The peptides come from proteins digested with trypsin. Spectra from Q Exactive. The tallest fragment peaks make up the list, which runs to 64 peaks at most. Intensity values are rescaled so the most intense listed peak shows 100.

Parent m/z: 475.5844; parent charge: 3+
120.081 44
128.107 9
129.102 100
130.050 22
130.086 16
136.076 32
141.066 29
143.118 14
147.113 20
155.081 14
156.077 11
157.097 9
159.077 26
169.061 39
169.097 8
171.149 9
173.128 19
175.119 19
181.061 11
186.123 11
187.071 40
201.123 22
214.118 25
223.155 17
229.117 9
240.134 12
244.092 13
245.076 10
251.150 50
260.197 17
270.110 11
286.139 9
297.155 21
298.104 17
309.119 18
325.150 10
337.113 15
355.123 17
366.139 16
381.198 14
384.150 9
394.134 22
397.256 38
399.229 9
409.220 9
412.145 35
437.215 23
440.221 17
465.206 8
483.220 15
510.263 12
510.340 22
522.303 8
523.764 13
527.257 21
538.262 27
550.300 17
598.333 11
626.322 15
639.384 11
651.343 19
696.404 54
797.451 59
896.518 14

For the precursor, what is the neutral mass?
By the relation M = (m/z − 1.00728) × 3, M is 1423.731 Da.

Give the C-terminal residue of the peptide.
K = lysine.

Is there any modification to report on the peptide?
No.

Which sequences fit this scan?
  EGEGGVVTGEIHLK, firm, 99%

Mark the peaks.
129.102 y1-H2O
130.086 y1-NH3
147.113 y1
159.077 a2
169.061 b2-H2O
187.071 b2
214.118 internal-GGV
244.092 internal-GEG
260.197 y2
298.104 b3-H2O
355.123 b4-H2O
397.256 y3
399.229 y7++
412.145 b5-H2O
437.215 internal-GEIH
510.340 y4
639.384 y5
696.404 y6
797.451 y7
896.518 y8